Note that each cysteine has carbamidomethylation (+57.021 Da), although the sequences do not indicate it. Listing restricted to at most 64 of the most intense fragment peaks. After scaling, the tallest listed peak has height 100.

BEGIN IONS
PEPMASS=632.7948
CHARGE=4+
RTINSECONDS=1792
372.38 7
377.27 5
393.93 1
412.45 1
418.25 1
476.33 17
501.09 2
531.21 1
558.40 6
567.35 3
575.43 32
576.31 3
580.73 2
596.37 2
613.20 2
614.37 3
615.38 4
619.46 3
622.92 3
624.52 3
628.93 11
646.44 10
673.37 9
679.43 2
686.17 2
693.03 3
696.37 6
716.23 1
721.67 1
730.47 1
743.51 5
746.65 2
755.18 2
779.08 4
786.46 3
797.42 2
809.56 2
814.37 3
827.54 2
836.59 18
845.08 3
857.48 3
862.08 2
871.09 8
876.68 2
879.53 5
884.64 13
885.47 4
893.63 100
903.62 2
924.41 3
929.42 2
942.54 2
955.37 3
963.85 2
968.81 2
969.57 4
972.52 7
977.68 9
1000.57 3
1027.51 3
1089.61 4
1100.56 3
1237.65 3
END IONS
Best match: ARDSAGDIADQHFGDDNPAVVMAR
Confidence: confident, 99%
Formula: C104H162N34O38S
Mass error: -0.4 ppm
Explained intensity: 62%
Cleavages seen: 10 of 23
Order taken from the database: A1-D7, A9-Q11, G14-N17, M22-R24
Annotation:
m/z 377.27: y3
m/z 476.33: y4
m/z 575.43: y5
m/z 646.44: y6
m/z 743.51: y7
m/z 372.38: y7^2
m/z 673.37: b7
m/z 786.46: b8
m/z 1100.56: b11
m/z 1237.65: b12
m/z 693.03: b13^2
m/z 893.63: b17^2
m/z 977.68: b19^2
m/z 884.64: b17-H2O^2
m/z 836.59: y15^2 or b16^2
m/z 576.31: y5 iso1

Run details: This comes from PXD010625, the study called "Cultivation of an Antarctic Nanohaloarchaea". The sample: run type: fraction series; organism: Candidatus Nanohaloarchaeum antarcticus with Halorubrum lacusprofundi (enrichment co-culture); material: cells (whole cell protein extract); extract: SDS-PAGE gel slice, in-gel trypsin digest; fraction: gel slice 175-315 kDa. The protease here was trypsin. Recorded on Orbitrap Fusion Lumos. Expect fragment mass errors of up to 0.5 m/z.